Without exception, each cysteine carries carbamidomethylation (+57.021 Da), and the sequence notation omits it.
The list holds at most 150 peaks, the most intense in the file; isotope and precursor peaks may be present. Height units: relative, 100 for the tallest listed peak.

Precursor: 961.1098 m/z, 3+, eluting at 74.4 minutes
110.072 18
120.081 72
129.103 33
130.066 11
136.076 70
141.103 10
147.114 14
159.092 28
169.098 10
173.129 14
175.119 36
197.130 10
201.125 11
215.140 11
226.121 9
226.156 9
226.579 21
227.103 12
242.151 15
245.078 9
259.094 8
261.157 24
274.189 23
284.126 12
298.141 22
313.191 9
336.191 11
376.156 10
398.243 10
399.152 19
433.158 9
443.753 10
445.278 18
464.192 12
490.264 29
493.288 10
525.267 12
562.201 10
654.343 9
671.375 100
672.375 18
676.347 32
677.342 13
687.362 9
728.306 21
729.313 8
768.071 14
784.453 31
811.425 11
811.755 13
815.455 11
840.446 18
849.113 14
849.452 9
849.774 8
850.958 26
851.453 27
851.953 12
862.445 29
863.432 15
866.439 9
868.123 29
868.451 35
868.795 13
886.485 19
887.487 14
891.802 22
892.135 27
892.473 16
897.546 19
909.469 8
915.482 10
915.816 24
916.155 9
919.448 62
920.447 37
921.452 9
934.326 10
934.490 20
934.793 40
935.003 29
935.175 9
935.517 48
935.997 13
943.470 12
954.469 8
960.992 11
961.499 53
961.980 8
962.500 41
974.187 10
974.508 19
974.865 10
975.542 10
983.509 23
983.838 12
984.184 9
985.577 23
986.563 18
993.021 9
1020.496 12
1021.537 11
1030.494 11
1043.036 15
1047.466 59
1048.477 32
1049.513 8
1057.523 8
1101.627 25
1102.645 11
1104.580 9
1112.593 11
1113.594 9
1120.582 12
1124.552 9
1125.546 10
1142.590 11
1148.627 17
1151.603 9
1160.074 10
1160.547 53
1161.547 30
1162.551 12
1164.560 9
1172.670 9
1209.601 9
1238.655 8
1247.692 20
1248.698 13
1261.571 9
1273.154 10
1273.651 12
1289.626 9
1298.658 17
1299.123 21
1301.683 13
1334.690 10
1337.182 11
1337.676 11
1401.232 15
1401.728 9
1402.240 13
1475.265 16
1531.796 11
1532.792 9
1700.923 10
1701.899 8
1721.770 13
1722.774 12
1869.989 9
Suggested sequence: HYYPDEELITSDEELQGWWSEVR
Estimated confidence: probable
Precursor mass error: +6.8 ppm
Explained intensity: 20%
Cleavages seen: 9 of 22
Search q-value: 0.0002
Residues whose order the peaks leave open: H1-Y3, P4-I9, S11-E13, E14-Q16, G17-W18, S20-E21
Peak identities:
110.072	imm(H)
136.076	imm(Y)
159.092	imm(W)
175.119	y1
274.189	y2
433.158	TSDE internal
464.192	b3
490.264	y4
676.347	y5
919.448	y7
920.447	y7 M+1
921.452	y7 M+2
1030.494	y8-NH3
1142.590	y9-H2O
1160.547	b9
1161.547	b9 M+1
1162.551	b9 M+2
1261.571	b10
1289.626	y10
1721.770	y14
1722.774	y14 M+1

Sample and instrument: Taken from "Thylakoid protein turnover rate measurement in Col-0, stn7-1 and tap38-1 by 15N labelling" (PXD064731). organism=Arabidopsis thaliana. Protease for the digest: trypsin. For these measurements the instrument was Orbitrap Exploris 240 and fragmentation was done by HCD.